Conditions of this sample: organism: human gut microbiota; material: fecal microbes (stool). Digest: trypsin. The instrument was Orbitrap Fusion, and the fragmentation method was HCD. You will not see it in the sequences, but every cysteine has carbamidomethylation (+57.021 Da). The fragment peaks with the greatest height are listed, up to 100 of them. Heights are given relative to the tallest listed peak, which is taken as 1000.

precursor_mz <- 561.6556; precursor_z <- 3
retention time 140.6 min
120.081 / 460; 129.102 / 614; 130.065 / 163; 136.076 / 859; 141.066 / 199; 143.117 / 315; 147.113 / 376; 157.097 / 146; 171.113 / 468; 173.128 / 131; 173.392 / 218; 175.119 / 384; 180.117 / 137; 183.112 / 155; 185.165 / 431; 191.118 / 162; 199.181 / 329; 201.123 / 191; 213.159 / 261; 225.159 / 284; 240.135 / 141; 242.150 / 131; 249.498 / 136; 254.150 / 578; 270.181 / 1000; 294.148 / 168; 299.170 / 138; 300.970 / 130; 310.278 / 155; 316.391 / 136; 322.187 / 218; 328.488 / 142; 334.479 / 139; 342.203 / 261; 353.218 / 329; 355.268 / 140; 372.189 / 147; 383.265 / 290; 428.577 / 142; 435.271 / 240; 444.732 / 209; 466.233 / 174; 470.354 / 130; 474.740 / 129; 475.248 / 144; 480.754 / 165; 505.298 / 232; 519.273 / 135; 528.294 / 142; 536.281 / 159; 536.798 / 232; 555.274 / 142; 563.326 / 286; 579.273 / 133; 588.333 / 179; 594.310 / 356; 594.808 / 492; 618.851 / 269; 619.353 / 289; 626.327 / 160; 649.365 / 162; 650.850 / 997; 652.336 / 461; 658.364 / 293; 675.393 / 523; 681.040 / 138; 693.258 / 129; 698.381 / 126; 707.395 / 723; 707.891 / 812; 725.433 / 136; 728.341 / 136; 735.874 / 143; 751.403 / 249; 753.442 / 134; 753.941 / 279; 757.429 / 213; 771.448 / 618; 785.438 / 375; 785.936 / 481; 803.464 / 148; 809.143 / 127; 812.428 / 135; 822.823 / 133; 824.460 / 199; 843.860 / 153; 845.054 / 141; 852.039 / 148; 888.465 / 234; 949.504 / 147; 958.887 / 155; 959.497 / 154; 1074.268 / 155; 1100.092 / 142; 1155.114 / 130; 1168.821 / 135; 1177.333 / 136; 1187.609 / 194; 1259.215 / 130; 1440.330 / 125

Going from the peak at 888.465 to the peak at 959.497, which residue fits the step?
Peak-to-peak difference 71.032; matches alanine (A), residue mass 71.037.

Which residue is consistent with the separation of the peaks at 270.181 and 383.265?
The residue matching the gap of 113.084 is leucine or isoleucine (L/I), residue mass 113.084.

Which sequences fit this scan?
1. LGVLIDLAHVSVATM[Oxidation]K 0.99

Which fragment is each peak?
| m/z | ion |
|---|---|
| 147.113 | y1 +K |
| 294.148 | y2 +M[Oxidation] |
| 466.233 | y4 +AT |
| 652.336 | y6 +SV |
| 751.403 | y7 +V |
| 888.465 | y8 +H |
| 444.732 | y8^2 |
| 959.497 | y9 +A |
| 536.798 | y10^2 +L |
| 1187.609 | y11 +D |
| 594.310 | y11^2 |
| 650.850 | y12^2 +I |
| 707.395 | y13^2 +L |
| 785.438 | y15^2 +GV |
| 171.113 | b2 +LG |
| 270.181 | b3 +V |
| 383.265 | b4 +L |
| 129.102 | y1-H2O |
| 588.333 | y6-CH4SO |
| 824.460 | y8-CH4SO |
| 618.851 | y12-CH4SO^2 |
| 675.393 | y13-CH4SO^2 |
| 698.381 | y13-H2O^2 |
| 753.442 | y15-CH4SO^2 |
| 143.117 | a2 |
| 355.268 | a4 |
| 322.187 | LAH internal |
| 342.203 | LID internal |
| 594.808 | y11^2 M+1 |
| 619.353 | y12-CH4SO^2 M+1 |
| 707.891 | y13^2 M+1 |
| 785.936 | y15^2 M+1 |